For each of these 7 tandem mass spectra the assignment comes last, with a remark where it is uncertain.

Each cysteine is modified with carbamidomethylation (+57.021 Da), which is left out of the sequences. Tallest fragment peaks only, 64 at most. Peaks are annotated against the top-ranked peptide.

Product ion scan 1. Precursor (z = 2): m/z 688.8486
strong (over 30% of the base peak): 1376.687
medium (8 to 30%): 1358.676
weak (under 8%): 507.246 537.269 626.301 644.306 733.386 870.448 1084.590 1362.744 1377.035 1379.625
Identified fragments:
537.269	y5
733.386	y7
870.448	y8
1084.590	y9
507.246	b3
644.306	b4
626.301	b4-H2O
1376.687	prec
Possible sequences:
1) EYK[hydroxyisobutyryl]HPVGFEGK	40%
2) something unlisted	60%

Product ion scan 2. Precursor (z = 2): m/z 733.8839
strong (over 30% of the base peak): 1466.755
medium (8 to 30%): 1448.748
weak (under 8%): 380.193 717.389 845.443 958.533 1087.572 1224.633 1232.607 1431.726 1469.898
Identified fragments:
717.389	y5
845.443	y6
958.533	y7
1087.572	y8
1224.633	y9
380.193	b3
1466.755	prec
Possible sequences:
1) EIHELQNK[hydroxyisobutyryl]VDR	35%
2) something unlisted	65%

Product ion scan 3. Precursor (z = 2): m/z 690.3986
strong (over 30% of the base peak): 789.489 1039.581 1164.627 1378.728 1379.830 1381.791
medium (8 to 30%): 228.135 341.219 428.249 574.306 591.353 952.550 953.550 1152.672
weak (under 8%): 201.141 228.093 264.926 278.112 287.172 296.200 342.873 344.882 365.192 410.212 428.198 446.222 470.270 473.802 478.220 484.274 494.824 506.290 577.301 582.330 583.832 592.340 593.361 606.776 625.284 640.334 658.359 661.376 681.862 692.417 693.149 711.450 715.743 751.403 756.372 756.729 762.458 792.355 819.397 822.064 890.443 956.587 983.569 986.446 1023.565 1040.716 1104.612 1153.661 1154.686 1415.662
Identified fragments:
591.353	y4
789.489	y6
952.550	y7
1039.581	y8
1152.672	y9
228.135	b2
341.219	b3
428.249	b4
1104.612	b9
Possible sequences:
1) NLISYVVTK[hydroxyisobutyryl]TR	90%
Monoisotopic mass: 1378.7820 Da | Precursor mass error: +0.5 ppm | Matched intensity: 35%

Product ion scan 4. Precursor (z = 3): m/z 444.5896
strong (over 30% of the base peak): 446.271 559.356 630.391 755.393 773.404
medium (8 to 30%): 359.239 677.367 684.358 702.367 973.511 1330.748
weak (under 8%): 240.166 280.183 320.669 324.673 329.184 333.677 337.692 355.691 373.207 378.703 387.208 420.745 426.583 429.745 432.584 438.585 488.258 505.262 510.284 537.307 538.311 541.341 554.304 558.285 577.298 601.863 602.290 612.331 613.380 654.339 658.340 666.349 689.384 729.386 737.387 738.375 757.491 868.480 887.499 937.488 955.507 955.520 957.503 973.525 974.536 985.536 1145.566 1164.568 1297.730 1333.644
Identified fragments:
359.239	y3
446.271	y4
559.356	y5
280.183	y5++
630.391	y6
601.863	y10++
702.367	b5
773.404	b6
387.208	b6++
973.525	b8
541.341	y5-H2O
684.358	b5-H2O
755.393	b6-H2O
868.480	b7-H2O
955.507	b8-H2O
438.585	prec-H2O+++
Possible sequences:
1) EKETK[hydroxyisobutyryl]ALSLAR	90%
Monoisotopic mass: 1330.7456 Da | Precursor mass error: +1.0 ppm | Matched intensity: 70%

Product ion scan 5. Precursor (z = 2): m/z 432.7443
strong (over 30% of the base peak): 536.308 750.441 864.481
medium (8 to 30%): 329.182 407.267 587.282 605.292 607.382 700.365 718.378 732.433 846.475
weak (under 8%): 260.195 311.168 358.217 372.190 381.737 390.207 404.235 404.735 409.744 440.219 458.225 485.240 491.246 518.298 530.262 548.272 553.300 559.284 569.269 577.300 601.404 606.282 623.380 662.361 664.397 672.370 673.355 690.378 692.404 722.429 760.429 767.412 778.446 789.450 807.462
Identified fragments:
260.195	y2
407.267	y3
536.308	y4
750.441	y5
807.462	y6
404.235	y6++
329.182	b3
458.225	b4
605.292	b5
718.378	b6
518.298	y4-H2O
732.433	y5-H2O
789.450	y6-H2O
311.168	b3-H2O
440.219	b4-H2O
587.282	b5-H2O
700.365	b6-H2O
577.300	a5
690.378	a6
864.481	prec
548.272	GK[hydroxyisobutyryl]EF internal
Possible sequences:
1) GGK[hydroxyisobutyryl]EFLK	50%
2) something unlisted	50%

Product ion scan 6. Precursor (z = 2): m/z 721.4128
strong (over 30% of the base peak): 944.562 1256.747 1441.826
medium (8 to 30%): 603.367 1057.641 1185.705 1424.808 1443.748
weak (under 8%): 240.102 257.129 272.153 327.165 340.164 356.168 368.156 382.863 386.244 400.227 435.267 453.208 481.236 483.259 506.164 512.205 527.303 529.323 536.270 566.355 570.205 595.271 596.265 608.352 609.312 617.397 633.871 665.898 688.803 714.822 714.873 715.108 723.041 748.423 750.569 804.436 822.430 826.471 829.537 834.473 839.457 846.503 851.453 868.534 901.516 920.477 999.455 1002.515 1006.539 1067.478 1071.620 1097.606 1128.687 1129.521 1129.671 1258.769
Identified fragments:
603.367	y4
829.537	y6
944.562	y7
1057.641	y8
529.323	y8++
1128.687	y9
1185.705	y10
1256.747	y11
257.129	b3
839.457	b9
527.303	b10++
240.102	b3-NH3
368.156	b5-NH3
481.236	b6-NH3
596.265	b7-NH3
822.430	b9-NH3
1441.826	prec
Possible sequences:
1) NAAGALDLLK[hydroxyisobutyryl]ELK	50%
2) NAAGALDLLKELK[hydroxyisobutyryl]	35%
Positional isomers that this scan does not fully resolve.

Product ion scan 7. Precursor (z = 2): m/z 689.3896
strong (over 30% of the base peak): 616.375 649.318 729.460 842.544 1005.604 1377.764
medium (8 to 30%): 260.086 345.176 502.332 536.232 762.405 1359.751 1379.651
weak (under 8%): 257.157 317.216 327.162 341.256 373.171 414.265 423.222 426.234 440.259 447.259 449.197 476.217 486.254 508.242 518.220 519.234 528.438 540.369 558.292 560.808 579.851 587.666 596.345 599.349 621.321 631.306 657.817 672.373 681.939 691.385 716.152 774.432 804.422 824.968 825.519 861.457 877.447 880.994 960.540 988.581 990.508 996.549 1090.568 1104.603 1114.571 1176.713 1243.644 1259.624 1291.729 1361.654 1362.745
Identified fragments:
502.332	y3
616.375	y4
729.460	y5
842.544	y6
1005.604	y7
260.086	b3
373.171	b4
536.232	b5
649.318	b6
762.405	b7
599.349	y4-NH3
825.519	y6-NH3
988.581	y7-NH3
579.851	y9-NH3++
518.220	b5-H2O
631.306	b6-H2O
345.176	a4
508.242	a5
621.321	a6
1377.764	prec
447.259	GIYI internal
Possible sequences:
1) SDGIYIINLK[hydroxyisobutyryl]R	90%
Monoisotopic mass: 1376.7664 Da | Precursor mass error: -1.2 ppm | Matched intensity: 80%

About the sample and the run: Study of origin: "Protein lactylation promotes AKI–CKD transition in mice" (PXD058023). The sample was obtained from Mus musculus. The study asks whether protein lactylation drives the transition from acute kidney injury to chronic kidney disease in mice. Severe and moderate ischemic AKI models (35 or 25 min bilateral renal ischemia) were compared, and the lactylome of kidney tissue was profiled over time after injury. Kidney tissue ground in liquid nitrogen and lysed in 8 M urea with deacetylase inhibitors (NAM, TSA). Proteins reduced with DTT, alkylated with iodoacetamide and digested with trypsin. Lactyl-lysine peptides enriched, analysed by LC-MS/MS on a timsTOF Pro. Enzymatic digestion was performed using trypsin. Acquisition was done on timsTOF Pro. These are deconvoluted peaks, so an ion of higher charge, the precursor included, can appear at its 1+ m/z.